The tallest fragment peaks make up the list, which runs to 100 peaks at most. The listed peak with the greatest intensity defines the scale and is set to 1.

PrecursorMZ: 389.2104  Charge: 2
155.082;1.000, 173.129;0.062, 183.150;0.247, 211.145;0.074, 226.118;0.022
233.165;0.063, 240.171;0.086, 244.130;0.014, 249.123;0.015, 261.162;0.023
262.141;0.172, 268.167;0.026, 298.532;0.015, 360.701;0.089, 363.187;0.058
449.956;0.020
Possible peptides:
1. GPIFTDK	near certain
Modifications: none; Elemental formula: C36H56N8O11; Theoretical neutral mass: 776.4069 Da; Error: -0.8 ppm; Intensity explained: 94%; Bonds covered: 5 of 6; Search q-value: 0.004; Protein: ATP synthase subunit beta (THAPS_41256, B5YP88); Residues the ladder does not order: D6-K7
Fragment assignments: y2 +DK (262.141); y3 +T (363.187); y6^2+ +PIF (360.701); b2 +GP (155.082); b3 +I (268.167); y2-18 (244.130); a3 (240.171); int. PI-28 (183.150); int. PI (211.145); int. IF-28 (233.165); int. FT (249.123); int. IF (261.162)

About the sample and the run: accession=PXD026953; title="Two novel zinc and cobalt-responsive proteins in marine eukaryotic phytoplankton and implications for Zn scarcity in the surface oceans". The sample: organism: Thalassiosira pseudonana; strain: CCMP1335; material: whole cells; treatment: cobalt added (no zinc); time: log phase; medium: EDTA-buffered trace metal seawater medium. The peptides result from digestion with trypsin. The mass spectrometer used for acquisition was Q Exactive.